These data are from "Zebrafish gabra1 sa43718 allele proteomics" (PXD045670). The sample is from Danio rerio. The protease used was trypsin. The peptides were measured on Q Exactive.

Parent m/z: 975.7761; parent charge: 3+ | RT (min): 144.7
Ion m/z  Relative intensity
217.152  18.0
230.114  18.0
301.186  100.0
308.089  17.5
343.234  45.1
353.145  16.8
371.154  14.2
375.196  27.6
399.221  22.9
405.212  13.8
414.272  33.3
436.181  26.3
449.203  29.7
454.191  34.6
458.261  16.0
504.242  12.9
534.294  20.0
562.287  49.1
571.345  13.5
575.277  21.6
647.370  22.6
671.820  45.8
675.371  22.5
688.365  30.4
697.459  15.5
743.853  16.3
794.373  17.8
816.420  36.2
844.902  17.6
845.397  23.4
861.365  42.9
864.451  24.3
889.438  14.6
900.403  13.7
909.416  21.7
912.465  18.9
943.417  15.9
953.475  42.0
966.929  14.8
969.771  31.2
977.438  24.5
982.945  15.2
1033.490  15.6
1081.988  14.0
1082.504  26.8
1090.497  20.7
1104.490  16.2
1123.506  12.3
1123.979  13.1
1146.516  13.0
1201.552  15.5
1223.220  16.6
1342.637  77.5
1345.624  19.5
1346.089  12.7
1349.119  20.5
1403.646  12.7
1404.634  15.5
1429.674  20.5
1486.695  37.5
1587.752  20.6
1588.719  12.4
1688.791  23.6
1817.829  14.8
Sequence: QTGTTQENTFETTGSPYEHQLAEAER
Estimated confidence: favoured, 75%
Close rivals: something unlisted [outside chance, 25%]
Neutral mass: 2924.306 Da
What each peak is:
b2	230.114
b4-NH3	371.154
y3	375.196
y4	504.242
y5	575.277
y11^2+	671.820
y6	688.365
y13^2+	743.853
y14^2+	794.373
y7	816.420
y15^2+	844.902
y15^2+ M+1	845.397
y16-H2O^2+	900.403
y16^2+	909.416
b9-H2O	943.417
y8	953.475
precursor-H2O^3+	969.771
y17^2+	982.945
y18^2+	1033.490
y19-NH3^2+	1081.988
y9	1082.504
y19^2+	1090.497
y20-NH3^2+	1146.516
y11	1342.637
y12	1429.674
y13	1486.695
y14	1587.752
y15	1688.791
y16	1817.829